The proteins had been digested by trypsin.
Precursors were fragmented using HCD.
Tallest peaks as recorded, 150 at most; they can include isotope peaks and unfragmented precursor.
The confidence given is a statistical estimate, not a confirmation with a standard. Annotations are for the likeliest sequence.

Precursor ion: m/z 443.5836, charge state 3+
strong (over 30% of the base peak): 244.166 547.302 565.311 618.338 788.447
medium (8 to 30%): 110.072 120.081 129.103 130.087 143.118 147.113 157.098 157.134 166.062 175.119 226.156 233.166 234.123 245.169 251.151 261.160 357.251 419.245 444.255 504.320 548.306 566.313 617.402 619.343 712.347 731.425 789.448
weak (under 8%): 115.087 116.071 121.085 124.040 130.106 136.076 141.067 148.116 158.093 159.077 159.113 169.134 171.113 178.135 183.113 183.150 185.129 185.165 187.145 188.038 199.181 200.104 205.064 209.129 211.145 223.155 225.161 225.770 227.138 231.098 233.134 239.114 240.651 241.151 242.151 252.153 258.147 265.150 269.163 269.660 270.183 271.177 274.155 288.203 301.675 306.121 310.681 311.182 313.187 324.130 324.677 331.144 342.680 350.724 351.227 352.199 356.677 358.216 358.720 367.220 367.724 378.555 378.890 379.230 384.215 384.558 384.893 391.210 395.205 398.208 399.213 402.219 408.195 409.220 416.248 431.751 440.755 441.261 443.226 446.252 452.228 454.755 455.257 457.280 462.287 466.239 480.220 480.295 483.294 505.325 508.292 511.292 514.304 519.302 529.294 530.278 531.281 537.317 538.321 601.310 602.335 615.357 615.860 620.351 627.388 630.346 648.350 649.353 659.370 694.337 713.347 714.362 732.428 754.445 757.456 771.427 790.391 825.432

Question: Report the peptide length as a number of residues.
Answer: It contains 12 residues.

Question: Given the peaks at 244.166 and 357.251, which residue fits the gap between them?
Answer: A gap of 113.085 fits leucine or isoleucine (L/I), residue mass 113.084.

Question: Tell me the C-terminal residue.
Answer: Lysine (K).

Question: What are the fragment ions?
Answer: 147.113 y1+ +K, 244.166 y2+ +P, 357.251 y3+ +L, 504.320 y4+ +F, 617.402 y5+ +I, 251.151 b2+ +LH, 352.199 b3+ +T, 409.220 b4+ +G, 508.292 b5+ +V, 565.311 b6+ +G, 712.347 b7+ +M[Oxidation], 356.677 b7++, 825.432 b8+ +I, 129.103 y1-H2O+, 130.087 y1-NH3+, 226.156 y2-H2O+, 227.138 y2-NH3+, 391.210 b4-H2O+, 547.302 b6-H2O+, 274.155 b6-H2O++, 648.350 b7-CH4SO+, 694.337 b7-H2O+, 223.155 a2+, 480.295 a5+, 537.317 a6+, 258.147 internal-TGV, 358.216 internal-FLP, 395.205 internal-HTGV, 408.195 internal-M[Oxidation]IF, 110.072 imm H, 120.081 imm F, 121.085 imm F isotope, 130.106 y1-H2O+ isotope, 148.116 y1+ isotope, 245.169 y2+ isotope, 252.153 b2+ isotope, 505.325 y4+ isotope, 538.321 a6+ isotope, 548.306 b6-H2O+ isotope, 566.313 b6+ isotope, 649.353 b7-CH4SO+ isotope, 713.347 b7+ isotope

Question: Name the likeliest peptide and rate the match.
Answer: LHTGVGM[Oxidation]IFLPK
Probability correct: 99%
Apparently also in the isolation window: VGLAQMLR (2+, m/z 444.26): 157.098 b2+, 175.119 y1+, 270.183 b3+, 288.203 y2+, 419.245 y3+, 618.338 y5+, 731.425 y6+, 788.447 y7+